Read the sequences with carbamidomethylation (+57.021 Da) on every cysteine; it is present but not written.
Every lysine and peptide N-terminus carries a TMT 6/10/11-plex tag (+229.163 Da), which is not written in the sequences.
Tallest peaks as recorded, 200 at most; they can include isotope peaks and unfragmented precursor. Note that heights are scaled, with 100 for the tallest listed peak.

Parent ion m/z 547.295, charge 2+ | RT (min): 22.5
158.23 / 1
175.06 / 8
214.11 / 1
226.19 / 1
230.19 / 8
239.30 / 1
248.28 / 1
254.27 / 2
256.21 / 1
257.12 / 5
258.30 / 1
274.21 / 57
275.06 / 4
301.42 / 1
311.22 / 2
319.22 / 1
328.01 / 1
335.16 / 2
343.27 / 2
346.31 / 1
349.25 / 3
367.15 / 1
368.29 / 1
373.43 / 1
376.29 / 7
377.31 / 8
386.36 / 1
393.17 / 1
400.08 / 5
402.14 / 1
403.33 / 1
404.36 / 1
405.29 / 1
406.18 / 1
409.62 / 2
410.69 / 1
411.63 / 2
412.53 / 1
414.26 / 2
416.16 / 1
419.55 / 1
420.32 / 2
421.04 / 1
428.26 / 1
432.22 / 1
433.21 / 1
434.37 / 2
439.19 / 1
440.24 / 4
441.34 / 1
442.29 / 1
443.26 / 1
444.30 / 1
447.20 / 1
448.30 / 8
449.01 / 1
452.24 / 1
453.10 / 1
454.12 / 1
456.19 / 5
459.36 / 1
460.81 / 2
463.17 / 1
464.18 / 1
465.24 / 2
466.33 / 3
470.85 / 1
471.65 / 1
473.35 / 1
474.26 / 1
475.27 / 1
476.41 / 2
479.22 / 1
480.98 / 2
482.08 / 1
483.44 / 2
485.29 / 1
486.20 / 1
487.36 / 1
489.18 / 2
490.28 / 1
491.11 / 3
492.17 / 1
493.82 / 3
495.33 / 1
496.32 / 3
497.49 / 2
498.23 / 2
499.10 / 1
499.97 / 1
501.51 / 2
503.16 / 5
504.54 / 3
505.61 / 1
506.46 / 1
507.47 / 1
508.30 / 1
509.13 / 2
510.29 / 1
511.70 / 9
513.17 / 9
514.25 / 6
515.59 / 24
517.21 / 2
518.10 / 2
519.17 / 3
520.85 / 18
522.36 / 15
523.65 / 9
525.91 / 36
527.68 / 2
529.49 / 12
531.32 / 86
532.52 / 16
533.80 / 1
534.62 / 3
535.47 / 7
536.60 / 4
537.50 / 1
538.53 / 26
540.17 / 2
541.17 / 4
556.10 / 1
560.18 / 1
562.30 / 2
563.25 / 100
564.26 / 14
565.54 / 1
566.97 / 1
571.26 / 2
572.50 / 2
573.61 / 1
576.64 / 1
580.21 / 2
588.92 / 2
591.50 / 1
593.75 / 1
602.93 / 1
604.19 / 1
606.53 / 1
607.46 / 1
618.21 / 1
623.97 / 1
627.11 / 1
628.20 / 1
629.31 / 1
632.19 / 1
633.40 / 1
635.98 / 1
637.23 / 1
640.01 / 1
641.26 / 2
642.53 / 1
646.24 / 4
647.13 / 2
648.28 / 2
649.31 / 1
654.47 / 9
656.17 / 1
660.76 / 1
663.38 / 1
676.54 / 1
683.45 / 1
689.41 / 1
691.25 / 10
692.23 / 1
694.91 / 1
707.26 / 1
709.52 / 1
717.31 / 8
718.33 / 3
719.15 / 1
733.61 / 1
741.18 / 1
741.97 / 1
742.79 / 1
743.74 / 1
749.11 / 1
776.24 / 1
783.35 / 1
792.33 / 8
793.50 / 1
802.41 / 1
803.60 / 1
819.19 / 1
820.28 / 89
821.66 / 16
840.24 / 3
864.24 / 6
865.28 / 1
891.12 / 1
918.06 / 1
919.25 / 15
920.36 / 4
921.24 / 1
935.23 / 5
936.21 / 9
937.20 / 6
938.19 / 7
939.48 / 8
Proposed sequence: FADQEVR
How sure: near certain, 99%
Mods: only the fixed ones; Formula: C45[13C]4H77N12[15N]O15; Calculated mass: 1092.5767 Da; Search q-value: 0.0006; Stretches of unproven order: none
What each peak is:
b(3): 563.25
b(5): 820.28
y(4): 531.32
y(2): 274.21
precursor-H2O 2+: 538.53
y(4) isotope: 532.52
b(6): 919.25
b(3) isotope: 564.26
b(4): 691.25
y(4)-H2O: 513.17
y(1): 175.06
a(5): 792.33
b(2): 448.30
y(6): 717.31
b(1): 377.31
y(5): 646.24
b(6) isotope: 920.36
a(1): 349.25
y(6) isotope: 718.33
y(5) isotope: 647.13
b(4) isotope: 692.23

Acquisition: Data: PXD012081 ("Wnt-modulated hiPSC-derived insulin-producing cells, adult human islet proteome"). Sample source (organism): Homo sapiens. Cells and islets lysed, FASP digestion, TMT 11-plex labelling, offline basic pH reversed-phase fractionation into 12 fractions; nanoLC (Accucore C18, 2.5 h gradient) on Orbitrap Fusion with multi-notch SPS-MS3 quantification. Conditions of this sample: run type: fraction series; material: hiPSC-derived pancreatic endocrine cells and adult pancreatic islets (mixed in TMT pool); extract: basic pH reversed-phase peptide fraction. The peptides come from proteins digested with trypsin. The spectra come from Orbitrap Fusion, and fragmentation was by CID. Fragment masses are of low resolution, good to about 0.5 m/z.